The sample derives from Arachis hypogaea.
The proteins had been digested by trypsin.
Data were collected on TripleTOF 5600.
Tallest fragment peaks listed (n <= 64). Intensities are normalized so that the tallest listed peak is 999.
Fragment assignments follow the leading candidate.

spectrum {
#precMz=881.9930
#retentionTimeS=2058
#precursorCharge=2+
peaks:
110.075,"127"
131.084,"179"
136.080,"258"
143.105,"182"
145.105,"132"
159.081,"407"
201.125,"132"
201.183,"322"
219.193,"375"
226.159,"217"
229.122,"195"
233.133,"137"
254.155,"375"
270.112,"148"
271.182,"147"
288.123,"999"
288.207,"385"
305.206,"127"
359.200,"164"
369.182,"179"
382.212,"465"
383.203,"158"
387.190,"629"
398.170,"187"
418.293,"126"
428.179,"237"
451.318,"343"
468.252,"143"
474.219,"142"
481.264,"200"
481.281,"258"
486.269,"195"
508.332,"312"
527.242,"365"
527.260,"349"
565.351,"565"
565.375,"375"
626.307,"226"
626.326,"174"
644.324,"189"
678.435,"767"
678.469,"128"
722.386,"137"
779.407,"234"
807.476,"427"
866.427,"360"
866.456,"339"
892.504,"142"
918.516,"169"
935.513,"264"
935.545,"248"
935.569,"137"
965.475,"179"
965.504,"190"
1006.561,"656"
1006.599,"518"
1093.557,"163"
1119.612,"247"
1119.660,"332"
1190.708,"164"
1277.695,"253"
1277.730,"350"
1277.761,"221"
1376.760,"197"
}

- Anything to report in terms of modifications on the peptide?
  Yes. Present: an iTRAQ 8-plex tag on K15.

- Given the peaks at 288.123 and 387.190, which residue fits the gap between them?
  Measured gap 99.067 versus residue mass 99.068: a match to valine (V).

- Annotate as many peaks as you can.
  270.112 -> b3-H2O, 288.123 -> b3, 369.182 -> b4-H2O, 387.190 -> b4, 451.318 -> y1, 468.252 -> b5-H2O, 508.332 -> y2, 565.351 -> y3, 626.307 -> b7-H2O, 644.324 -> b7, 678.435 -> y4, 807.476 -> y5, 918.516 -> y6-NH3, 935.545 -> y6, 1006.599 -> y7, 1119.660 -> y8, 1190.708 -> y9, 1277.730 -> y10

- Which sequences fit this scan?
  SAEVVSAIAQELGGK[iTRAQ8plex]
Assignment confidence: confident

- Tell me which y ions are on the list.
  y1, y2, y3, y4, y5, y6, y7, y8, y9 and y10.

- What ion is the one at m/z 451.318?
  m/z 451.318: y1, the last residue (K), charge 1+.

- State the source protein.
  lactoylglutathione lyase (Ahy_A01g000788, A0A445EL39), residues 227 to 241 (shared; other genes: 1).

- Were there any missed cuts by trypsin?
  None.